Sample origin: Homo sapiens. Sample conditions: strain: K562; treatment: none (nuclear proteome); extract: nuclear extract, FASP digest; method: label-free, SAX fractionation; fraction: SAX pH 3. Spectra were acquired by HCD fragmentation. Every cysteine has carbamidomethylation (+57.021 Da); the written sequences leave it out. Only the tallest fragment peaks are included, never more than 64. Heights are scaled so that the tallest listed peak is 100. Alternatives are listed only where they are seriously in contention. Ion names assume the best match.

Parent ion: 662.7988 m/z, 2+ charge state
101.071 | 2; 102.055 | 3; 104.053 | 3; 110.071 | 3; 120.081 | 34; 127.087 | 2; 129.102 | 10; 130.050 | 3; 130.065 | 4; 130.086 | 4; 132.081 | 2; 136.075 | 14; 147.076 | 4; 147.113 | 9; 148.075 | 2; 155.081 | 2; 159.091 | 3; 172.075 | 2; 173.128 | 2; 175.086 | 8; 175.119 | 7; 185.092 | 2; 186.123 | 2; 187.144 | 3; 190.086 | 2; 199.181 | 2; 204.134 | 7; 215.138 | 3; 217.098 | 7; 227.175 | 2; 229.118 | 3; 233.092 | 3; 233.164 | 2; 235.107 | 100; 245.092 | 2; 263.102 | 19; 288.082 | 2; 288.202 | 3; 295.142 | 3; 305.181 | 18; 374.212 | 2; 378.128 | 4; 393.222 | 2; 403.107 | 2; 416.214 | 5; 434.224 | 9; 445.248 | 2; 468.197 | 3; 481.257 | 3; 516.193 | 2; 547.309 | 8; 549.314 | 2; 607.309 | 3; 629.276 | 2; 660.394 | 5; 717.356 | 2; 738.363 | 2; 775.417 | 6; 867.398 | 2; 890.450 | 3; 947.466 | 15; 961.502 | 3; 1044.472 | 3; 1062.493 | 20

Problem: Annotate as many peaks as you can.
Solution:
102.055  imm. E
120.081  imm. F
129.102  y1-H2O
130.086  y1-NH3
147.113  y1
186.123  y2-H2O
199.181  internal LL-CO
204.134  y2
227.175  internal LL
229.118  internal DL
235.107  a2
245.092  b2-H2O
263.102  b2
288.082  internal DGD
305.181  y3
378.128  b3
403.107  internal DGDD
416.214  y4-H2O
434.224  y4
547.309  y5
660.394  y6
775.417  y7
890.450  y8
947.466  y9
1062.493  y10

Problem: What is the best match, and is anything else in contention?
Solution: DFDGDDLLETGK
Match probability: 99%

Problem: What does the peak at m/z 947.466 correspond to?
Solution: m/z 947.466, ion y9, the last 9 residues (GDDLLETGK), charge 1+.

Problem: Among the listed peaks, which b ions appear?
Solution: b2 and b3.

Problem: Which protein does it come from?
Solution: SAFB-like transcription modulator (SLTM, Q9NWH9), residues 256 to 267.